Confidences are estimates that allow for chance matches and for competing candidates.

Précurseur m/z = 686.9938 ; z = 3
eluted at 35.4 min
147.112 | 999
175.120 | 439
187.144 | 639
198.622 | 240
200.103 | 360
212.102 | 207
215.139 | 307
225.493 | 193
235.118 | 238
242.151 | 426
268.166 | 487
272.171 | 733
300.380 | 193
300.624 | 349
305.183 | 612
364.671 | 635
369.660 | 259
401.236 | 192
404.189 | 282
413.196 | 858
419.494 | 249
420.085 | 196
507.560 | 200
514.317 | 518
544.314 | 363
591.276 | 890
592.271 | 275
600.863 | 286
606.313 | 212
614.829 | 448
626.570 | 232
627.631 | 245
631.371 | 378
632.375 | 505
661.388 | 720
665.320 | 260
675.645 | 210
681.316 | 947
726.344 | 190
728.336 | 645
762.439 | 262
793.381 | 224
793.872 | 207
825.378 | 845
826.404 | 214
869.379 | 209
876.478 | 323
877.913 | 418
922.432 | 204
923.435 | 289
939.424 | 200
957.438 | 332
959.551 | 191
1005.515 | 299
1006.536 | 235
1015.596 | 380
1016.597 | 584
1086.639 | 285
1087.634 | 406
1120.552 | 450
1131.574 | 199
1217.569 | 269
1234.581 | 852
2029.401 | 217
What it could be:
  RIMLFTNEDNPHGNDSAK: very high
Mods: none; Calculated monoisotopic mass: 2057.9589 Da; Error: +0.3 ppm; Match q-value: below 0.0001; Taxon: Homo sapiens; Order not shown by the fragments: R1-M3, G13-D15, S16-A17
Matched peaks: y1+ = 147.112 | internal NP = 212.102 | internal PH = 235.118 | y3+ = 305.183 | y7++ = 364.671 | b3+ = 401.236 | y8-H2O++ = 404.189 | y8++ = 413.196 | b4+ = 514.317 | y6+ = 591.276 | b5+ = 661.388 | parent-NH3+++ = 681.316 | b12-NH3++ = 726.344 | y7+ = 728.336 | b6+ = 762.439 | y8+ = 825.378 | b15-NH3++ = 869.379 | b7+ = 876.478 | b15++ = 877.913 | y9+ = 939.424 | b8+ = 1005.515 | b9+ = 1120.552 | b10-NH3+ = 1217.569 | b10+ = 1234.581

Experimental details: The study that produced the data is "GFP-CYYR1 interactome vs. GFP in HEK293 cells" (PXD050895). The sample originates from Homo sapiens. Digestion was done with trypsin. For these measurements the instrument was Q Exactive HF-X and fragmentation was done by HCD.